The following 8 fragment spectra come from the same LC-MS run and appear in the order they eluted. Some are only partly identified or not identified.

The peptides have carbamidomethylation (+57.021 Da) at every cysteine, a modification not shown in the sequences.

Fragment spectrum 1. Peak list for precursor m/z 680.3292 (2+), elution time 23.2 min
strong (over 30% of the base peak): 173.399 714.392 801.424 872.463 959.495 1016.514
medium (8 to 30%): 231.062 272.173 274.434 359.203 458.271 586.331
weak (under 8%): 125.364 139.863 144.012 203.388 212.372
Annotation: [(272.173, "y2 +PR"), (359.203, "y3 +S"), (458.271, "y4 +V"), (586.331, "y6 +GA"), (714.392, "y8 +GA"), (801.424, "y9 +S"), (872.463, "y10 +A"), (959.495, "y11 +S"), (1016.514, "y12 +G"), (231.062, "b2 +DD")]
Potential peptides:
* DDIGSASGAGAVSPR	very high, 99%
PTMs: none
Protein match: Potassium-transporting ATPase ATP-binding subunit (kdpB1, A0A0D8FTC7)
Position in protein: 23-37
Observed mass: 1358.644 Da
Peptide ends: one end was not made by the enzyme

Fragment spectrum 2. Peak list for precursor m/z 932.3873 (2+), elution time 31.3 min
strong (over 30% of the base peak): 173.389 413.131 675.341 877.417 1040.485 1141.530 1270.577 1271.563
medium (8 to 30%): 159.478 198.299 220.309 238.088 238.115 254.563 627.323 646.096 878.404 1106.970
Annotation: [(675.341, "y6"), (877.417, "y7 +W(+15.99)"), (1040.485, "y8 +Y"), (1141.530, "y9 +T"), (1270.577, "y10 +E"), (413.131, "b4-H2O")]
Potential peptides:
* EGEDYETYW(+15.99)ATQAER	low, 40%
* none of these	low, 60%
Observed mass: 1862.760 Da

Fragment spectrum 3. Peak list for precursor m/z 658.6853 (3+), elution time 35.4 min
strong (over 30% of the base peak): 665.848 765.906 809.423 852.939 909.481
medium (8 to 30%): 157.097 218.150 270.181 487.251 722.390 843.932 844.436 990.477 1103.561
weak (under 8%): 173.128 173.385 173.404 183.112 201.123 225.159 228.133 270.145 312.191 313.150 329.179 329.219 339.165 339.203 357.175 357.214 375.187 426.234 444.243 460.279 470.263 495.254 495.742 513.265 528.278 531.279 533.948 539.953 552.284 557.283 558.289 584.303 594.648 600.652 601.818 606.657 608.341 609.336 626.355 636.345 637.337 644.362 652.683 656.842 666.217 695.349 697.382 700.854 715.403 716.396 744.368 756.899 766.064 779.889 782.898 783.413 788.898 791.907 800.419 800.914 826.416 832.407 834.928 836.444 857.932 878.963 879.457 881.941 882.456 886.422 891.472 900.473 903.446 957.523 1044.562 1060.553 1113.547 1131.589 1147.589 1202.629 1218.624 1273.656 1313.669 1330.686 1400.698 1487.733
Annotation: [(218.150, "y2 +AK"), (487.251, "y5 +PGN(+0.98)"), (558.289, "y6 +A"), (695.349, "y7 +H"), (832.407, "y8 +H"), (903.446, "y9 +A"), (990.477, "y10 +S"), (495.742, "y10(2+)"), (1103.561, "y11 +L"), (552.284, "y11(2+)"), (1202.629, "y12 +V"), (601.818, "y12(2+)"), (1273.656, "y13 +A"), (637.337, "y13(2+)"), (1330.686, "y14 +G"), (665.848, "y14(2+)"), (722.390, "y15(2+) +L"), (765.906, "y16(2+) +S"), (809.423, "y17(2+) +S"), (852.939, "y18(2+) +S"), (909.481, "y19(2+) +L"), (606.657, "y19(3+)"), (157.097, "b2 +GV"), (270.181, "b3 +L"), (357.214, "b4 +S"), (444.243, "b5 +S"), (531.279, "b6 +S"), (644.362, "b7 +L"), (201.123, "y2-NH3"), (886.422, "y9-NH3"), (1313.669, "y14-NH3"), (656.842, "y14-H2O(2+)"), (756.899, "y16-H2O(2+)"), (800.419, "y17-H2O(2+)"), (800.914, "y17-NH3(2+)"), (843.932, "y18-H2O(2+)"), (900.473, "y19-H2O(2+)"), (339.203, "b4-H2O"), (426.234, "b5-H2O"), (513.265, "b6-H2O"), (626.355, "b7-H2O"), (329.219, "a4"), (652.683, "precursor-H2O(3+)"), (228.133, "GAV internal"), (375.187, "LSSS internal"), (844.436, "y18-H2O(2+) iso1")]
Potential peptides:
* GVLSSSLGAVLSAHHAPGN(+0.98)AK	high, 95%
PTMs: deamidation on N19
Observed mass: 1973.034 Da

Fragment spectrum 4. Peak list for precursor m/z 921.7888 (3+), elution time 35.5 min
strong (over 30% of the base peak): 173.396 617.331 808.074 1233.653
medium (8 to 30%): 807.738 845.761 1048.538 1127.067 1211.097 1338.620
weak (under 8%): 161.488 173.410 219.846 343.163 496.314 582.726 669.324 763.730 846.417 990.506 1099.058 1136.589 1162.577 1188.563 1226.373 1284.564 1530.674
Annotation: [(1136.589, "y11"), (1233.653, "y12 +P"), (617.331, "y12(2+)"), (990.506, "y19(2+)"), (1127.067, "y22(2+) +GTN(+0.98)"), (1162.577, "y23(2+) +A"), (1211.097, "y24(2+) +P"), (807.738, "y24(3+)"), (343.163, "b3 +VEN"), (669.324, "b7"), (1284.564, "b13"), (808.074, "y24(3+) iso1")]
Potential peptides:
* VENPAGTN(+0.98)GQSEVFVPPSGHVAGVWAR	high, 85%
* none of these	very low, 15%
PTMs: deamidation on N8
Protein match: Phage tail sheath protein (FEAC_28460, A0A0D8FR14)
Position in protein: 323-349
Observed mass: 2762.345 Da

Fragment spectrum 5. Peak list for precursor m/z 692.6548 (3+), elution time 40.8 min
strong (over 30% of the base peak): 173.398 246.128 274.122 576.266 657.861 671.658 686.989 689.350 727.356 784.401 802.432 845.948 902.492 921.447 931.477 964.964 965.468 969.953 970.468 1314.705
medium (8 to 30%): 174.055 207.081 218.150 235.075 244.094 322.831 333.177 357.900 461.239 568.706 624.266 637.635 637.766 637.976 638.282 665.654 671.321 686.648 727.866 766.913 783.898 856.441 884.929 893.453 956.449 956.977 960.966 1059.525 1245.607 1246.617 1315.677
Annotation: [(218.150, "y2 +AK"), (333.177, "y3 +D"), (461.239, "y4 +Q"), (576.266, "y5 +D"), (689.350, "y6 +L"), (802.432, "y7 +L"), (931.477, "y8 +E"), (1059.525, "y9 +Q"), (1245.607, "y10 +W"), (727.356, "y12(2+) +AH"), (783.898, "y13(2+) +L"), (921.447, "y15(2+) +GW(+31.99)"), (964.964, "y16(2+) +S"), (235.075, "b2 +M(+15.99)S"), (637.766, "b10(2+)"), (956.449, "y16-NH3(2+)"), (207.081, "a2"), (671.321, "precursor-CH4SO(3+)"), (686.648, "precursor-H2O(3+)"), (686.989, "precursor-NH3(3+)"), (244.094, "DQ internal"), (965.468, "y16(2+) iso1"), (1246.617, "y10 iso1")]
Potential peptides:
* M(+15.99)SGW(+31.99)LAHWQELLDQDAK	high, 85%
* none of these	very low, 15%
PTMs: oxidation on M1 and dioxidation on W4
Protein match: Citrate synthase (aarA, A0A0D8FWD8)
Position in protein: 384-400
Observed mass: 2074.943 Da

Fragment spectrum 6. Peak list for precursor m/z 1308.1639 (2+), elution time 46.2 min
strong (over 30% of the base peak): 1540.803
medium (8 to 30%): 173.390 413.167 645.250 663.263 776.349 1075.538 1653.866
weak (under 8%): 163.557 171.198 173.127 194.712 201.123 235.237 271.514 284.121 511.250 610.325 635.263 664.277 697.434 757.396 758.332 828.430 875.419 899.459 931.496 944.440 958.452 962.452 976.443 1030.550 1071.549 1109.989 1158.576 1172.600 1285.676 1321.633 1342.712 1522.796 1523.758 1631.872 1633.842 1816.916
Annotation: [(511.250, "y4"), (610.325, "y5 +V"), (757.396, "y6 +F"), (828.430, "y7 +A"), (899.459, "y8 +A"), (1071.549, "y10 +TA"), (1285.676, "y12 +LT"), (1342.712, "y13 +G"), (1540.803, "y15 +PT"), (1653.866, "y16 +I"), (1816.916, "y17 +Y"), (1158.576, "y22(2+)"), (201.123, "b2 +SL"), (962.452, "b9"), (1075.538, "b10 +I"), (1172.600, "b11 +P"), (1522.796, "y15-H2O"), (1523.758, "y15-NH3"), (944.440, "b9-H2O"), (173.127, "a2"), (413.167, "PADQ(+0.98) internal"), (663.263, "PADQ(+0.98)SY internal")]
Potential peptides:
* SLVPADQ(+0.98)SYIPTGLTTAAAFVYNSK	high, 90%
PTMs: deamidation on Q7
Protein match: Putative 2-aminoethylphosphonate-binding periplasmic protein (phnS, A0A0D8FUI5)
Position in protein: 130-154
Observed mass: 2614.313 Da

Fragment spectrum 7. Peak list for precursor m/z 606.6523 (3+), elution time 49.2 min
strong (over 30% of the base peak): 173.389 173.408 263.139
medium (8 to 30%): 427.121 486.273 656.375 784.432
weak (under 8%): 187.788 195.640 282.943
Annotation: [(263.139, "y2 +PF"), (486.273, "b5"), (656.375, "b7 +GL"), (784.432, "b9 +GA")]
Potential peptides:
* GAPLFGLGAVQSSSPSVPF	low, 60%
* none of these	low, 40%
Observed mass: 1816.935 Da

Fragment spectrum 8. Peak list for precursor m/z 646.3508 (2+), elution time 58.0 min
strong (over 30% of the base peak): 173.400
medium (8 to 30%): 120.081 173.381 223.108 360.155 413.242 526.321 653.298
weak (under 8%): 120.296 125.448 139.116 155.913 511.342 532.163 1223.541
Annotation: [(223.108, "y2 +FG"), (653.298, "y6"), (526.321, "b5"), (360.155, "PDF internal"), (413.242, "DLLA internal"), (120.081, "imm. F")]
Potential peptides:
* LDLLAIPDFAFG	high, 85%
* none of these	very low, 15%
PTMs: none
Protein match: Aminopeptidase (pepN, A0A0D8FXE1)
Position in protein: 254-265
Observed mass: 1290.687 Da
Peptide ends: one end was not made by the enzyme

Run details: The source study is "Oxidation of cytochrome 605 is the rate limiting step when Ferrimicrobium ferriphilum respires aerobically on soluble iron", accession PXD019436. The sample analysed here came from Ferrimicrobium acidiphilum DSM 19497. Experimental condition: run type: fraction series; strain: DSM 19497; material: cells; fraction: basic reverse phase fraction 03. Protein digestion was performed with trypsin. Fragmentation was carried out by HCD, with Orbitrap Fusion as the instrument.